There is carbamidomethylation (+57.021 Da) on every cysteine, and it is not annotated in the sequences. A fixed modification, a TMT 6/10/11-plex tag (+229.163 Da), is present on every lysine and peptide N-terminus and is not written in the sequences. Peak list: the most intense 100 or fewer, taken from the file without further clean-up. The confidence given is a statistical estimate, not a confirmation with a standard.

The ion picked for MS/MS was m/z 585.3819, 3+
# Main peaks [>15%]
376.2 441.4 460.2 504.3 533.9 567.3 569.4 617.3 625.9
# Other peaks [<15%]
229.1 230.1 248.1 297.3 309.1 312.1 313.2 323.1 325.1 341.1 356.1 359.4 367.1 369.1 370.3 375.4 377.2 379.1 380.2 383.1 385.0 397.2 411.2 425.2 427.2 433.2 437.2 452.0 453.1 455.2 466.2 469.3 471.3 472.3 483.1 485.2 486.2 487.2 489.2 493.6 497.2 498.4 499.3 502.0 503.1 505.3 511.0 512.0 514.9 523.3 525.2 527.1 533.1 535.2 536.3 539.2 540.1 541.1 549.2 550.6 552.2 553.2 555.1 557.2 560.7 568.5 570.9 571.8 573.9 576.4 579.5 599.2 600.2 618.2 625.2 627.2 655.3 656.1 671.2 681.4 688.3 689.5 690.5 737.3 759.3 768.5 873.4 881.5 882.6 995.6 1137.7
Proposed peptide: LAAVALINAAIQK
Match probability: 0.99
PTMs: only the fixed ones; Formula: C75[13C]8H146N18[15N]2O20; Calculated monoisotopic mass: 1753.1231 Da; Precursor error: +0.4 ppm; Backbone bonds with an ion: 9 of 12; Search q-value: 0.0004; Stretches of unproven order: L1-A3, V4-A5
Identified fragments: 309.1 [y3++], 376.2 [y1], 377.2 [y1 isotope], 437.2 [y6++], 441.4 [b7++], 485.2 [b3], 498.4 [b8++], 504.3 [y2], 505.3 [y2 isotope], 533.9 [b9++], 567.3 [b4-NH3], 569.4 [b10++], 617.3 [y3], 618.2 [y3 isotope], 625.9 [b11++], 655.3 [b5], 656.1 [b5 isotope], 688.3 [y4], 768.5 [b6], 873.4 [y6], 881.5 [b7], 882.6 [b7 isotope]

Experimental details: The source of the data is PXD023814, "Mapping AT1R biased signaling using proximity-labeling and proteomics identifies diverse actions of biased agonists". Sample species: Homo sapiens. Sample conditions: material: cells (streptavidin-enriched proximity-labeled proteins); genotype: doxycycline-inducible AT1R-APEX overexpression; extract: biotin-streptavidin enrichment; method: TMT multiplexed labeling, Orbitrap. Proteolysis: trypsin. The spectra were recorded with CID fragmentation. Expect fragment mass errors of up to 0.5 m/z.